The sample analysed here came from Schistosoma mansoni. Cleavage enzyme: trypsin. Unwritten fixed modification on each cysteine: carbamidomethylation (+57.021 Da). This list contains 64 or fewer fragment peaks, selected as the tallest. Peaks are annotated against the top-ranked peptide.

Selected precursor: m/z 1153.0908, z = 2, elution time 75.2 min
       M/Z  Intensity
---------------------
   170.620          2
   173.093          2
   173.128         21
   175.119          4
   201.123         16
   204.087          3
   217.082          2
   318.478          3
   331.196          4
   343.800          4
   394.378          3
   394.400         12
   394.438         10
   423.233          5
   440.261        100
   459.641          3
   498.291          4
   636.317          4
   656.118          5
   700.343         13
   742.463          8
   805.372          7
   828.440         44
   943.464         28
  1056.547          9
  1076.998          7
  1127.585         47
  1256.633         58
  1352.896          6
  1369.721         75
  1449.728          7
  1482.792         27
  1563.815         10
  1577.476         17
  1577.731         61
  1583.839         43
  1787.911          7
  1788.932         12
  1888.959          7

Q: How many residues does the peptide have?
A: Length: 21 residues.

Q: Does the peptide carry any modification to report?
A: Nope.

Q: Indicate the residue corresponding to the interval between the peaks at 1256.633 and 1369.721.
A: For a gap of 113.088, the match is leucine or isoleucine (L/I), with residue mass 113.084.

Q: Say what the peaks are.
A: 173.128 -> a2+, 175.119 -> y1+, 201.123 -> b2+, 217.082 -> internal TD, 423.233 -> y4-NH3+, 440.261 -> y4+, 700.343 -> y6+, 805.372 -> b8-H2O+, 828.440 -> y7+, 943.464 -> y8+, 1056.547 -> y9+, 1127.585 -> y10+, 1256.633 -> y11+, 1369.721 -> y12+, 1482.792 -> y13+, 1583.839 -> y14+, 1787.911 -> y16+, 1888.959 -> y17+

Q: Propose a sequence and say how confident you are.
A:
#1 TVTDTGFTLLEALDKMEPPAR (prob. 99%)

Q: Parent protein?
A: Elongation factor 1-alpha (G4VAD2), residues 224 to 244 (not unique: other genes encoding it, 1).